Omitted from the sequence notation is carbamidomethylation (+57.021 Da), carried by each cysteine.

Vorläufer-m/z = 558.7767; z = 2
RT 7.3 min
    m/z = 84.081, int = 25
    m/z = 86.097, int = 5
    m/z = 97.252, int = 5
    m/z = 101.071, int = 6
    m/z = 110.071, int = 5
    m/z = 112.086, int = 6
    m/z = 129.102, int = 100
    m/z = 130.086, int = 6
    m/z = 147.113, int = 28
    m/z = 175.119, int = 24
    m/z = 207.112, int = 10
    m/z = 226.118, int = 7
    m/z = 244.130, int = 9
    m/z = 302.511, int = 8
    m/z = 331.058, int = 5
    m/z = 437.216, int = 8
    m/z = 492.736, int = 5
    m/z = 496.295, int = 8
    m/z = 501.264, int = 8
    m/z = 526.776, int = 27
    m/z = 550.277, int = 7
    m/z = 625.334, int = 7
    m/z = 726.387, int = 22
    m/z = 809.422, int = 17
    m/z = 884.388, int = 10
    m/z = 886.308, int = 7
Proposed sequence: DKM[+15.9949]TEHAIR
Estimated probability: 99%
Modified residues: oxidation on M3 | Elemental formula: C45H77N15O16S | Calculated monoisotopic mass: 1115.5393 Da | Mass error: -0.4 ppm | From protein: Pyruvate carboxylase (100115516, A0A7M7TEM9) | Residues: 289-297 | Taxon: Nasonia vitripennis | Observed mass: 1115.539 Da | Order not shown by the fragments: H6-I8
Annotation: y1 at 175.119; y4 at 496.295; y5 at 625.334; y6 at 726.387; y7(2+) at 437.216; y8(2+) at 501.264; b2 at 244.130; y7-CH4SO at 809.422; b2-H2O at 226.118; parent-CH4SO(2+) at 526.776; Imm-K-NH3 at 84.081; Imm-L/I at 86.097; Imm-H at 110.071; Imm-R-NH3 at 112.086

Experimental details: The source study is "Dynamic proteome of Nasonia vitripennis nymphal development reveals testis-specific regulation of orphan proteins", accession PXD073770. The analysed material came from Nasonia vitripennis. Protease: trypsin. Data acquired on Q Exactive HF.